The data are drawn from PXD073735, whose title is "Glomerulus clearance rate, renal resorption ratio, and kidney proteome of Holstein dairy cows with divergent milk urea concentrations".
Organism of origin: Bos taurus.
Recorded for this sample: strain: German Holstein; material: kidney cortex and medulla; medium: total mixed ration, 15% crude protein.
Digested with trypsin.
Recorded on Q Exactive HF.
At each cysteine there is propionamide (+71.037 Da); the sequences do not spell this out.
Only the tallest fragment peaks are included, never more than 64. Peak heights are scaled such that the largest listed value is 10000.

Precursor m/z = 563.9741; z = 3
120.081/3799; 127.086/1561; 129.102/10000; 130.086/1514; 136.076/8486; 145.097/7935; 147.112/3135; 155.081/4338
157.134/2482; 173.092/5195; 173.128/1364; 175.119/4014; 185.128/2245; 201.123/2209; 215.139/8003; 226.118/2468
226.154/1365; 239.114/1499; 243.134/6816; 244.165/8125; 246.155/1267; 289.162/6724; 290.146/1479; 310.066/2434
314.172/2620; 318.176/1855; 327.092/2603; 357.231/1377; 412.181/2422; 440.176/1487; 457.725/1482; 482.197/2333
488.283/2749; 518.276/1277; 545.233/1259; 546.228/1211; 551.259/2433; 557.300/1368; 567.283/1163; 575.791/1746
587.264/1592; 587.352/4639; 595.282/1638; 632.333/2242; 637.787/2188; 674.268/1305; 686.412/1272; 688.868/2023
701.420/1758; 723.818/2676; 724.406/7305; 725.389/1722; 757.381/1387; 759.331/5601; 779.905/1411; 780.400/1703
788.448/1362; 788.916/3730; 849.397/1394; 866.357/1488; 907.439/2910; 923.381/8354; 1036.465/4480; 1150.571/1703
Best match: IQ[Deamidated]ALLDKYNEEKPK (confidence 99%)
Mods: deamidation on Q2 | Elemental formula: C76H124N18O25 | Calculated monoisotopic mass: 1688.8985 Da | Precursor error: +1.2 ppm | Intensity explained: 36% | Bonds covered: 9 of 13 | Protein match: Catalase (CAT, P00432) | Location: 493-506 | Organism: Bos taurus | Precursor neutral mass: 1688.900 Da | Residues whose order the peaks leave open: Y8-K12
Assigned peaks: 147.112 (y_1) | 244.165 (y_2) | 907.439 (y_7) | 518.276 (y_8++) | 1150.571 (y_9) | 575.791 (y_9++) | 632.333 (y_10++) | 688.868 (y_11++) | 788.916 (y_13++) | 243.134 (b_2) | 314.172 (b_3) | 129.102 (y_1-H2O) | 130.086 (y_1-NH3) | 226.154 (y_2-H2O) | 567.283 (y_9-NH3++) | 779.905 (y_13-H2O++) | 780.400 (y_13-NH3++) | 215.139 (a_2) | 136.076 (Imm-Y)